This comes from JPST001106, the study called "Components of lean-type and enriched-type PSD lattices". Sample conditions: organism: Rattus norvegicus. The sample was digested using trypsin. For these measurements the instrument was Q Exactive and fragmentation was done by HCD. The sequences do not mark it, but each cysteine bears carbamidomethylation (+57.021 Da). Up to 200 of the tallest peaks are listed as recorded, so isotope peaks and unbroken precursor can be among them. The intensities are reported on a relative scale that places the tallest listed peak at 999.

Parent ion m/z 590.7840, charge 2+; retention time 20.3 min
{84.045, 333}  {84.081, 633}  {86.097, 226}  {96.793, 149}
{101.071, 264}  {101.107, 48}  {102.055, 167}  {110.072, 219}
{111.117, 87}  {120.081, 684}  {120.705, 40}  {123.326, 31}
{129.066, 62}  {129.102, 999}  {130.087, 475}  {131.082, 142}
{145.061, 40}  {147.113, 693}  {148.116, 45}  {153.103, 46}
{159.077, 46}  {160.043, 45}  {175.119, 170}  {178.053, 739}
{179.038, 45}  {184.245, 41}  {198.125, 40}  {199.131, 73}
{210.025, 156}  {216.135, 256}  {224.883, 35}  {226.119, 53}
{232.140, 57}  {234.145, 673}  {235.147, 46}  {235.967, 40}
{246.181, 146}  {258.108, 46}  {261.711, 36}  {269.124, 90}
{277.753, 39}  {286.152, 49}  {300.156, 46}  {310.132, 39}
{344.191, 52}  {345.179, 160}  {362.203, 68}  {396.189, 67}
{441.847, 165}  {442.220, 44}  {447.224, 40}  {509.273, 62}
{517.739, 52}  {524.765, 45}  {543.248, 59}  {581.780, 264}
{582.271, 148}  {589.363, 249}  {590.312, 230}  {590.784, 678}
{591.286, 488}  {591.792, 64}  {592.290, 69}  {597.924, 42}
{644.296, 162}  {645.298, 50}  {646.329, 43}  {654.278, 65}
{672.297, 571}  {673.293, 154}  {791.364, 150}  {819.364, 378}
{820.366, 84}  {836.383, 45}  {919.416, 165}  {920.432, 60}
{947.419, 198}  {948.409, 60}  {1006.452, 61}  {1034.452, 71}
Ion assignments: y(1) +K 147.113 | y(2) +S 234.145 | y(3) +Q 362.203 | y(4) +F 509.273 | b(2) +ER 286.152 | b(4) +EQ 543.248 | b(5) +E 672.297 | b(6) +F 819.364 | b(7) +Q 947.419 | b(8) +S 1034.452 | y(1)-18 129.102 | y(1)-17 130.087 | y(2)-18 216.135 | y(3)-18 344.191 | y(3)-17 345.179 | b(2)-17 269.124 | b(5)-18 654.278 | a(1) 102.055 | a(5) 644.296 | a(6) 791.364 | a(8) 1006.452 | precursor-18^2 581.780 | precursor-17^2 582.271 | precursor^2 590.784 | int. EQ 258.108 | imm. E-18 84.045 | imm. K-17 84.081 | imm. Q 101.071 | imm. K 101.107 | imm. F 120.081 | y(1) iso1 148.116 | y(2) iso1 235.147 | precursor^2 iso1 591.286 | precursor^2 iso2 591.792 | precursor^2 iso3 592.290 | a(5) iso1 645.298 | b(6) iso1 820.366
Top hit: EREQEFQSK - 0.99
Theoretical neutral mass: 1179.5520 Da
Precursor error: +1.2 ppm
Matched intensity: 68%
Bond coverage: 6 of 8
Measured neutral mass: 1179.553 Da
Order not fixed by the main ion series: E1-R2, E3-Q4